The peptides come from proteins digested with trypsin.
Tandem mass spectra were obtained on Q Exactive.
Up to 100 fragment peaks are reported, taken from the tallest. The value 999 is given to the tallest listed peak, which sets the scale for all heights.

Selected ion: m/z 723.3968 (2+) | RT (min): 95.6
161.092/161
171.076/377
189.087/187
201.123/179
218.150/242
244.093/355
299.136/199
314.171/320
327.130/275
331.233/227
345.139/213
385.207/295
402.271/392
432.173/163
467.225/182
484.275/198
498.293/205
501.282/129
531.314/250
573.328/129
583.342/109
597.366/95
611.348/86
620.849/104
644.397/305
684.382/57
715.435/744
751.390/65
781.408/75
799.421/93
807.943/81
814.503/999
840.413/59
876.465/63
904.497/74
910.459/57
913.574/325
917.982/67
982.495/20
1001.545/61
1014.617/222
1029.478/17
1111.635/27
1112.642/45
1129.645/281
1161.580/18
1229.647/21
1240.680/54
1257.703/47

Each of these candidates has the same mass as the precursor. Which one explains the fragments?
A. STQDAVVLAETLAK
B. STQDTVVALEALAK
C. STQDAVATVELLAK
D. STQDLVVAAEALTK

Option B: STQDTVVALEALAK. Per candidate, the matched b and y ions number 7 for A, 13 for B, 7 for C and 5 for D.

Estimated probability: 99%
Peak identities:
  218.150 y2
  331.233 y3
  402.271 y4
  531.314 y5
  644.397 y6
  715.435 y7
  814.503 y8
  913.574 y9
  1014.617 y10
  1129.645 y11
  1257.703 y12
  189.087 b2
  432.173 b4
  201.123 y2-NH3
  1111.635 y11-H2O
  1240.680 y12-NH3
  171.076 b2-H2O
  299.136 b3-H2O
  161.092 a2
  244.093 int(QD)
  314.171 int(ALE)
  327.130 int(TQD-H2O)
  345.139 int(TQD)
  385.207 int(ALEA)